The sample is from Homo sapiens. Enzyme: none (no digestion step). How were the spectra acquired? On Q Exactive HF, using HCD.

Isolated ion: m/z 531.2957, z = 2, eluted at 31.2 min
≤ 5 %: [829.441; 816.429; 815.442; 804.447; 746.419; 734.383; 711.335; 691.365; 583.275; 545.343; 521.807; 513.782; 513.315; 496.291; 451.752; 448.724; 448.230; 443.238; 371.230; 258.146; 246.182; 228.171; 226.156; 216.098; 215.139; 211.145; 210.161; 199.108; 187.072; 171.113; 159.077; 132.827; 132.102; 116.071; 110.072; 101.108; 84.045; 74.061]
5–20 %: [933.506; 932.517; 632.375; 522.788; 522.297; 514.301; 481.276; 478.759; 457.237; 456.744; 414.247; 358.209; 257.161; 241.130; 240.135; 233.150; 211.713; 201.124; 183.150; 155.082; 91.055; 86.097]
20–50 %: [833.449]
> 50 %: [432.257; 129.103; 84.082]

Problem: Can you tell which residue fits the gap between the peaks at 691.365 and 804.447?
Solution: The interval measures 113.082 and matches leucine or isoleucine (L/I), residue mass 113.084.

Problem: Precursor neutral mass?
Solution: 1060.577 Da [(m/z − 1.00728) × 2].

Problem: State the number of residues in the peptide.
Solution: Residue count: 9.

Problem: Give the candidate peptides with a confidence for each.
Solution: KELKTDNTL (confidence 99%)

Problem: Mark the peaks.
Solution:
- y1, 132.102
- y2, 233.150
- y6, 691.365
- y7, 804.447
- b2, 258.146
- b3, 371.230
- b7, 829.441
- y2-18, 215.139
- b2-18, 240.135
- b8-18^2, 456.744
- b8-17^2, 457.237
- a1, 101.108
- precursor-18^2, 522.297
- precursor-17^2, 522.788
- immonium T, 74.061
- immonium E-18, 84.045
- immonium K-17, 84.082
- immonium L/I, 86.097

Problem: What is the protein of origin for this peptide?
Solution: Polypyrimidine tract-binding protein 2 (PTBP2, Q9UKA9), residues 134 to 142.

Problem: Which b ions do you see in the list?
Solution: b2, b3 and b7.